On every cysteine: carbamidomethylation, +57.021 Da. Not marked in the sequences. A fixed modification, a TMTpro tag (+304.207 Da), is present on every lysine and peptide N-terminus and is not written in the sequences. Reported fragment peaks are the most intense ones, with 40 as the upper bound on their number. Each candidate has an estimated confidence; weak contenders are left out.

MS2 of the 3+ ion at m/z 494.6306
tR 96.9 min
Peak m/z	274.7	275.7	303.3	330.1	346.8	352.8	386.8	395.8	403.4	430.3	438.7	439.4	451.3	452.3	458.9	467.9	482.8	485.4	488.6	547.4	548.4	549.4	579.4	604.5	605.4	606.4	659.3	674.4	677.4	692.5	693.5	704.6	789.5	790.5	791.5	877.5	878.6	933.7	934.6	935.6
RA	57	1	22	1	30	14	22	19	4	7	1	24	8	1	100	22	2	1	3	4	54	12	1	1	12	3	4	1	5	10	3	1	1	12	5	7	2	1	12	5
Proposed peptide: GDISISGPK (fairly confident, 85%); else RSGSPLEK (doubtful, 10%)
Modified residues: only the fixed ones; Formula: C53[13C]14H114N12[15N]4O20; Monoisotopic mass: 1480.8746 Da; Mass error: -3.1 ppm; Intensity explained: 93%; Bonds covered: 5 of 8; Order not fixed by the main ion series: G1-S4
Fragment matches under the best match: 274.7 -> y(2)++ | 303.3 -> y(3)++ | 346.8 -> y(4)++ | 386.8 -> b(5)-H2O++ | 395.8 -> b(5)++ | 403.4 -> y(5)++ | 430.3 -> b(6)-H2O++ | 439.4 -> b(6)++ | 451.3 -> y(1) | 452.3 -> y(1) iso1 | 458.9 -> b(7)-H2O++ | 467.9 -> b(7)++ | 548.4 -> y(2) | 549.4 -> y(2) iso1 | 605.4 -> y(3) | 606.4 -> y(3) iso1 | 659.3 -> b(4)-H2O | 677.4 -> b(4) | 692.5 -> y(4) | 693.5 -> y(4) iso1 | 790.5 -> b(5) | 791.5 -> b(5) iso1 | 877.5 -> b(6) | 878.6 -> b(6) iso1 | 934.6 -> b(7) | 935.6 -> b(7) iso1

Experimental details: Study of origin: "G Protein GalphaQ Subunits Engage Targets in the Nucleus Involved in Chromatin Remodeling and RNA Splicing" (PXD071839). The sample was sourced from Homo sapiens. Conditions of this sample: strain: HEK293A; material: cells; extract: streptavidin pulldown of biotinylated proteins; multiplexed conditions: Galphaq(Q209L)-TurboID, Galphaq(wild type)-TurboID, TurboID-CaaX control. enzyme=trypsin. The measurements used Orbitrap Fusion as the mass spectrometer and CID for fragmentation. Fragment m/z values are accurate only to about 0.5.